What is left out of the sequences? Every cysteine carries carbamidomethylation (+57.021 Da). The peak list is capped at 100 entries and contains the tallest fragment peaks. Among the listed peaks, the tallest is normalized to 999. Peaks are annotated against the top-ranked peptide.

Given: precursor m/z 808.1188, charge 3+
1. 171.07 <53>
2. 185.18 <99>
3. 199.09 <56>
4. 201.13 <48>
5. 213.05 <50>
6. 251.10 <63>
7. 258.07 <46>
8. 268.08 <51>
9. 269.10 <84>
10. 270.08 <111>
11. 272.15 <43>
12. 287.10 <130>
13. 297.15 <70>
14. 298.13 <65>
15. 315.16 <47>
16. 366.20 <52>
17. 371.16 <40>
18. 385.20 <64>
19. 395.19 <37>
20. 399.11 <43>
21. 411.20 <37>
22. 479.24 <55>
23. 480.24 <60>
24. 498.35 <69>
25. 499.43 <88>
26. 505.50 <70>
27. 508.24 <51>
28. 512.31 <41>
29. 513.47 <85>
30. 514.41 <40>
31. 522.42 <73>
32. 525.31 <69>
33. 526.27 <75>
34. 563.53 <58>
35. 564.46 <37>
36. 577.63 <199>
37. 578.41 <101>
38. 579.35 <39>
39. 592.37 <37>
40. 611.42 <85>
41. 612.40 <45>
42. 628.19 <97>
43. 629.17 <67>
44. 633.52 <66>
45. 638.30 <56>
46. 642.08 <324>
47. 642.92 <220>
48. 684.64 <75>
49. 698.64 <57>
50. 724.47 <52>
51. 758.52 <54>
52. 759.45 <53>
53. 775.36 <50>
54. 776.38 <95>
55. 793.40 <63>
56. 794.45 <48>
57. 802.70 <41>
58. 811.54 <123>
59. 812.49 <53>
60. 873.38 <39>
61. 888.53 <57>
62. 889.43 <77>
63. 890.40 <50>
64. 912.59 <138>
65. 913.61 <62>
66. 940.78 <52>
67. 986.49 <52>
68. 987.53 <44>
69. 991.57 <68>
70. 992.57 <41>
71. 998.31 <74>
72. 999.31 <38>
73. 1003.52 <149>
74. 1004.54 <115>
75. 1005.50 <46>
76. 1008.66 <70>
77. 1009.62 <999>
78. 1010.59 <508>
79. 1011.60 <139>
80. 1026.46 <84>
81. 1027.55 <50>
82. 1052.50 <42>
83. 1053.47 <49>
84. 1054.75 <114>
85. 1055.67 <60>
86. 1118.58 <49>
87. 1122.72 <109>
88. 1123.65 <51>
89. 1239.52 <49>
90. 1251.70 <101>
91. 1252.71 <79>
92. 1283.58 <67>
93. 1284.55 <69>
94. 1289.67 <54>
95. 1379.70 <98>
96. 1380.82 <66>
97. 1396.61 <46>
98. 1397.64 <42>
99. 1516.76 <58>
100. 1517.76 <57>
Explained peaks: 185.18 -> y(1) | 272.15 -> y(2) | 385.20 -> y(3) | 498.35 -> y(4) | 611.42 -> y(5) | 724.47 -> y(6) | 811.54 -> y(7) | 912.59 -> y(8) | 1009.62 -> y(9) | 1122.72 -> y(10) | 1251.70 -> y(11) | 1379.70 -> y(12) | 1054.75 -> y(18)^2 | 315.16 -> b(2) | 793.40 -> b(6) | 297.15 -> b(2)-H2O | 411.20 -> b(3)-NH3 | 525.31 -> b(4)-H2O | 526.27 -> b(4)-NH3 | 638.30 -> b(5)-H2O | 775.36 -> b(6)-H2O | 776.38 -> b(6)-NH3 | 888.53 -> b(7)-H2O | 889.43 -> b(7)-NH3 | 1026.46 -> b(8)-NH3 | 513.47 -> b(8)-H2O^2 | 287.10 -> a(2) | 642.08 -> b(10)-H2O^2 or b(16)^3 | 612.40 -> y(5) M+1 | 812.49 -> y(7) M+1 | 890.40 -> b(7)-NH3 M+1 | 913.61 -> y(8) M+1 | 1010.59 -> y(9) M+1 | 1027.55 -> b(8)-NH3 M+1 | 1123.65 -> y(10) M+1 | 1252.71 -> y(11) M+1 | 1380.82 -> y(12) M+1
Proposed sequence: QWLDLHLHQEIPTSLLILSR(+10.01)
Estimated probability: 99%
Mods: a heavy SILAC label on R20
Chemical formula: C105[13C]6H178N26[15N]4O30
Calculated mass: 2421.3408 Da
Precursor mass error: -2.6 ppm
From protein: Mitochondrial proton/calcium exchanger protein (LETM1, O95202)
Residues: 400-419
Organism: Homo sapiens
Observed mass: 2421.335 Da
Order not shown by the fragments: Q1-W2, L3-H6, L7-H8

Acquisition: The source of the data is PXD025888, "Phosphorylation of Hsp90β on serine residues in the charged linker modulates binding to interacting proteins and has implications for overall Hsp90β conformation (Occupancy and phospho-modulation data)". The specimen is from Homo sapiens. Spectrometer: Orbitrap Fusion. Expect fragment mass errors of up to 0.5 m/z.